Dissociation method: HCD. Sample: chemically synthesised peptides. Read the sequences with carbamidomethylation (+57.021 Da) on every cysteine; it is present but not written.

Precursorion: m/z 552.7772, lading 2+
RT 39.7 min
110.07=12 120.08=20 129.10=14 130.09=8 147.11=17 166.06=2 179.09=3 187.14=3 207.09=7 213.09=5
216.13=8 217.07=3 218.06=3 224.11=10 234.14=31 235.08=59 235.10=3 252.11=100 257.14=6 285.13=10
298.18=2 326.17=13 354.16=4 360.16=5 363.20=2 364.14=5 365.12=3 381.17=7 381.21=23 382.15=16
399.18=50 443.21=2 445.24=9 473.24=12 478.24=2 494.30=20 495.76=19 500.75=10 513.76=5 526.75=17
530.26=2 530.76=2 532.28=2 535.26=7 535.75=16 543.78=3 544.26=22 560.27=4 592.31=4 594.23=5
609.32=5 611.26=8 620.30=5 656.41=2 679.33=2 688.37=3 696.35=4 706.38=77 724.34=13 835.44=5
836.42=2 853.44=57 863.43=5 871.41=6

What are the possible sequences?
NHFPDIFSK
Assignment confidence: firm

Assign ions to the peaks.
252.11: b2
706.38: y6
235.08: b2-NH3
853.44: y7
399.18: b3
234.14: y2
381.21: y3
544.26: p-NH3²⁺
494.30: y4
120.08: immonium F
495.76: y8²⁺
147.11: y1
382.15: b3-NH3
129.10: y1-H2O
724.34: b6
326.17: int. PDI
110.07: immonium H
473.24: int. FPDI
224.11: a2
285.13: int. HF
130.09: y1-NH3
216.13: y2-H2O
611.26: b5
381.17: b3-H2O
257.14: int. HF-CO
871.41: b7
835.44: y7-H2O
594.23: b5-NH3
609.32: y5
213.09: int. PD
360.16: int. FPD
560.27: int. PDIFS
696.35: a6
688.37: y6-H2O
543.78: p-H2O²⁺
363.20: y3-H2O
836.42: y7-NH3

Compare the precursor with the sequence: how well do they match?
Calculated m/z: 552.7773; error: -0.1 ppm.

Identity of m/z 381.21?
That's y3 at m/z 381.21, in other words the last 3 residues (FSK), charge 1+.

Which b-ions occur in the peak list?
b2, b3, b5, b6 and b7.

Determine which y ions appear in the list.
y1, y2, y3, y4, y5, y6, y7 and y8.